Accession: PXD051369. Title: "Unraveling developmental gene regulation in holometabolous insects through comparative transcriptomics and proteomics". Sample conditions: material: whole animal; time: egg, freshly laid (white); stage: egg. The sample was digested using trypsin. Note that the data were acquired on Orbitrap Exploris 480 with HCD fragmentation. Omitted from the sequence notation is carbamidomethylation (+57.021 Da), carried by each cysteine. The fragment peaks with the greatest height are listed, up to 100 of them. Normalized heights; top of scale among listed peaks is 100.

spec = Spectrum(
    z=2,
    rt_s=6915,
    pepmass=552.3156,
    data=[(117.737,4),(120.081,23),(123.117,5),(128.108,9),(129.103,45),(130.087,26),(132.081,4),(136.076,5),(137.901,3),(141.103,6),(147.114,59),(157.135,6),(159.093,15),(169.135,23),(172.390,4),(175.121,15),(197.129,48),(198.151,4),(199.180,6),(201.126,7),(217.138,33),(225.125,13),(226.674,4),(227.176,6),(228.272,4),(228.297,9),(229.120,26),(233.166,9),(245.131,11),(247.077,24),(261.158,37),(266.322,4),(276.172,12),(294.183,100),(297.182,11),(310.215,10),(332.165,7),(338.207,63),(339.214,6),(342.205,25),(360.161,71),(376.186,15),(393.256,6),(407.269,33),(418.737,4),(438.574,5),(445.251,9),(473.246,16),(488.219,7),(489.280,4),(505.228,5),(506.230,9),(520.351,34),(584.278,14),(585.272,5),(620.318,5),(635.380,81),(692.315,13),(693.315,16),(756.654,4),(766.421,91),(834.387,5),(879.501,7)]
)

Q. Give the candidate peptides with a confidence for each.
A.
1) (-17.03)-QLLMDLLFK, confident

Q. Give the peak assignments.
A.
120.081,imm F
129.103,y1-H2O
130.087,y1-NH3
147.114,y1
197.129,a2
199.180,internal-LL-CO
201.126,internal-DL-CO
217.138,internal-LM-CO
225.125,b2
227.176,internal-LL
229.120,internal-DL
245.131,internal-LM
247.077,internal-MD
276.172,y2-H2O
294.183,y2
310.215,a3
338.207,b3
342.205,internal-DLL
360.161,internal-LMD
407.269,y3
473.246,internal-LLMD
520.351,y4
584.278,b5
635.380,y5
766.421,y6
879.501,y7

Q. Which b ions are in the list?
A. b2, b3 and b5.

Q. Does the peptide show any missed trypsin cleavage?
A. Missed sites: 0.